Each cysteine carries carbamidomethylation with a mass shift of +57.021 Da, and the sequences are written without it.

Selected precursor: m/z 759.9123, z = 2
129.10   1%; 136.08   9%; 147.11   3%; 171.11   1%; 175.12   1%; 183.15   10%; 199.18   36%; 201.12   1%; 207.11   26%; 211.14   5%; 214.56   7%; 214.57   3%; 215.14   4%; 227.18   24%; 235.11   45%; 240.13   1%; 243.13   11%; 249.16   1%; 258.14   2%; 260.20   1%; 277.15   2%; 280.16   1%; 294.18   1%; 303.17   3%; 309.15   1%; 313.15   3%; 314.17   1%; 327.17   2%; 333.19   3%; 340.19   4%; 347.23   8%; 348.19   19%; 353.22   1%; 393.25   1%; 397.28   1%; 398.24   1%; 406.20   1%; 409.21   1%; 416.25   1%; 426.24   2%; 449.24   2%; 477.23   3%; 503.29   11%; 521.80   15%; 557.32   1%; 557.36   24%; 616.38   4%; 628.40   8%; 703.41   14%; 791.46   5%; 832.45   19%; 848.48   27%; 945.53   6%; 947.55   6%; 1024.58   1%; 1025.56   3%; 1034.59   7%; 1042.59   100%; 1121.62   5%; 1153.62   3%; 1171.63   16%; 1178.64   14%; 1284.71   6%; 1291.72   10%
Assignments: 175.12: y1 +R; 333.19: y3 +SA; 503.29: y5 +GL; 616.38: y6 +L; 703.41: y7 +S; 832.45: y8 +E; 945.53: y9 +I; 1042.59: y10 +P; 521.80: y10(2+); 1171.63: y11 +E; 1284.71: y12 +L; 235.11: b2 +AY; 348.19: b3 +L; 477.23: b4 +E; 1024.58: y10-H2O; 1025.56: y10-NH3; 1153.62: y11-H2O; 207.11: a2; 449.24: a4; 171.11: LG internal; 183.15: PI-CO internal; 201.12: SL internal; 211.14: PI internal; 215.14: LE-CO internal; 240.13: SLG-H2O internal; 243.13: LE internal; 249.16: YL-CO internal; 258.14: SLG internal; 277.15: YL internal; 340.19: LEP internal; 406.20: YLE internal; 136.08: immonium Y
Peptide call: AYLEPIESLGLSAR, confident
Modified residues: none; Molecular formula: C68H111N17O22; Precursor mass error: +0.7 ppm; Share of listed intensity explained: 62%; Neutral mass: 1517.810 Da; Stretches of unproven order: A1-Y2, G10-L11, S12-A13
Likely interfering peptide: LILGSSVGYAPISIK (2+), giving 147.11: y1; 227.18: b2; 260.20: y2; 347.23: y3; 397.28: b4; 557.36: y5; 628.40: y6; 791.46: y7; 848.48: y8; 947.55: y9; 1034.59: y10; 1121.62: y11; 1178.64: y12; 1291.72: y13

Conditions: Sample details: organism: microbial mat metagenome (Epsilon- and Gammaproteobacteria); material: filamentous microbial biofilm; setting: shallow-water marine gas vent, about 3 m depth; extract: total protein, Laemmli buffer and urea, in-gel trypsin digest; method: label-free nanoLC-MS/MS, C18, Q Exactive HF, data-dependent acquisition. The peptides come from proteins digested with trypsin.